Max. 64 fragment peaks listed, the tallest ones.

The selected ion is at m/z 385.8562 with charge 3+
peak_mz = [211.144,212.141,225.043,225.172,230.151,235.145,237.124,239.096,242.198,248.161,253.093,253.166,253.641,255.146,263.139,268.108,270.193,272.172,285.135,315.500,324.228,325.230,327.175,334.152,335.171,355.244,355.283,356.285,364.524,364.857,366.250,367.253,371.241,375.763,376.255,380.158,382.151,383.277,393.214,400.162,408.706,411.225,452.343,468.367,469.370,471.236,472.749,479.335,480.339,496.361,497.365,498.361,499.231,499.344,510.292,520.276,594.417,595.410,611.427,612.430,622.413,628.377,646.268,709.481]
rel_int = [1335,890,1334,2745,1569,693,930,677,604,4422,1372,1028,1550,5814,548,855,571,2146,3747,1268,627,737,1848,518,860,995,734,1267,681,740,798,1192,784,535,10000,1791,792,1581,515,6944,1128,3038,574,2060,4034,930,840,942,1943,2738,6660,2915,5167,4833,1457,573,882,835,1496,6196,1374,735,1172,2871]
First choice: FHDVM(+15.99)VYTK
Probability: 0.99
PTMs: oxidation on M5
Calculated monoisotopic mass: 1154.5430 Da
Error: +3.2 ppm
Explained intensity: 25%
Bonds covered: 6 of 8
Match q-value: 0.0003
Stretches of unproven order: F1-H2, T8-K9
Peak labels:
230.151 y2-H2O+
248.161 y2+
285.135 b2+
364.524 parent-CH4SO+++
364.857 parent-CH4SO+++ isotope
382.151 b3-H2O+
393.214 y3-H2O+
400.162 b3+
411.225 y3+
471.236 a4+
499.231 b4+
510.292 y4+
646.268 b5+

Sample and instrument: The material is from Galleria mellonella. Conditions of this sample: material: saliva; time: larva; medium: beeswax. Proteins were subjected to digestion with trypsin. Spectrometer: Q Exactive HF.